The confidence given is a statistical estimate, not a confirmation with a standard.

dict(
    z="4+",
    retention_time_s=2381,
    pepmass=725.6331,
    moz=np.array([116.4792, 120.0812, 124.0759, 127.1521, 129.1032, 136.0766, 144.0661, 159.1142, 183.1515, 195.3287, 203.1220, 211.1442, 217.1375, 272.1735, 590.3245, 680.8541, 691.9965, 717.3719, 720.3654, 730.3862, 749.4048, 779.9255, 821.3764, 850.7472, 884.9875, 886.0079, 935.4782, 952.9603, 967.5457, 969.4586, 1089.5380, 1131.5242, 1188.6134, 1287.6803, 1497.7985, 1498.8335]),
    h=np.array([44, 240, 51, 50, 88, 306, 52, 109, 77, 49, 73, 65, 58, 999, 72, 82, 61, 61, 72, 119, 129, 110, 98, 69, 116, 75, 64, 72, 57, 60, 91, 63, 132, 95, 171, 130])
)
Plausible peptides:
1) MVGIEQYFYPIVVSGDLGYRKPDPR: probable, 90%
Modified residues: none | Elemental formula: C134H203N33O37S | Theoretical neutral mass: 2898.4738 Da | Explained intensity: 57% | Bond coverage: 6 of 24 | Protein match: Haloacid dehalogenase (C3Y92_09355, A0A4P6HQC1) | Location: 149-173 | Precursor neutral mass: 2898.503 Da | Order taken from the database: M1-Y7, F8-Y9, P10-I11, S14-D23, P24-R25
Ions assigned: y2 = 272.1735, y12++ = 680.8541, y13++ = 730.3862, y14++ = 779.9255, y16++ = 884.9875, y16+++ = 590.3245, b7 = 821.3764, b9 = 1131.5242, a2 = 203.1220, internal PI-CO = 183.1515, internal PI = 211.1442, immonium F = 120.0812, immonium Y = 136.0766

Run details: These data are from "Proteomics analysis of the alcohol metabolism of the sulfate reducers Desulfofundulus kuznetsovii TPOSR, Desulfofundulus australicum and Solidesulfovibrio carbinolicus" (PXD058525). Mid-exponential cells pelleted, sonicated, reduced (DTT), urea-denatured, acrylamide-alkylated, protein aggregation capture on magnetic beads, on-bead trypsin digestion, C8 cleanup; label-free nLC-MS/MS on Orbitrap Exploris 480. Recorded for this sample: material: cells; genotype: wild type; treatment: electron donor: ethanol; dose: 20 mM; medium: sulfate basal medium with cobalt and vitamin B12; time: mid-exponential phase. Cleaved with trypsin. How were the spectra acquired? On Orbitrap Exploris 480, using HCD.